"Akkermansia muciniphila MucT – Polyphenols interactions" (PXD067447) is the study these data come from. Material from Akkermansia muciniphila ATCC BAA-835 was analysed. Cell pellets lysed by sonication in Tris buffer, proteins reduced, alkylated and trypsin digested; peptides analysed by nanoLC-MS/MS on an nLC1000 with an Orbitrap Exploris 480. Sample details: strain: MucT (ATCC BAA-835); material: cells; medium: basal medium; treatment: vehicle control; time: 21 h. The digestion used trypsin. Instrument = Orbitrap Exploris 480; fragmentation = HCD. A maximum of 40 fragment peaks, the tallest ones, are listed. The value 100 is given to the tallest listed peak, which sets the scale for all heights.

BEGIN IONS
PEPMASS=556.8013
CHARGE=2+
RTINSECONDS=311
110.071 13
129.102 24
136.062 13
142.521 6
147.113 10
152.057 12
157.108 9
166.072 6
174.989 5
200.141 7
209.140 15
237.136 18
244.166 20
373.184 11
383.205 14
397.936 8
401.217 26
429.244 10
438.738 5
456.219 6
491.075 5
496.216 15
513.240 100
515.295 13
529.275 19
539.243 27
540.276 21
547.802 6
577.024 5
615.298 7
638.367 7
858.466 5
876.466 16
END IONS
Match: HVHTHKEPK (confidence 99%)
Modified residues: none; Formula: C49H77N17O13; Explained intensity: 29%; Bonds covered: 4 of 8; From protein: DUF4332 domain-containing protein (Amuc_0292, B2UMS8); Position in protein: 136-144; Protein's organism: Akkermansia muciniphila; Neutral mass: 1111.588 Da; Residues whose order the peaks leave open: H1-V2, H3-T4, H5-E7
Fragment ions: 147.113 (y1) | 244.166 (y2) | 638.367 (y5) | 876.466 (y7) | 438.738 (y7²⁺) | 237.136 (b2) | 129.102 (y1-H2O) | 858.466 (y7-H2O) | 209.140 (a2) | 547.802 (p-H2O²⁺) | 110.071 (imm H)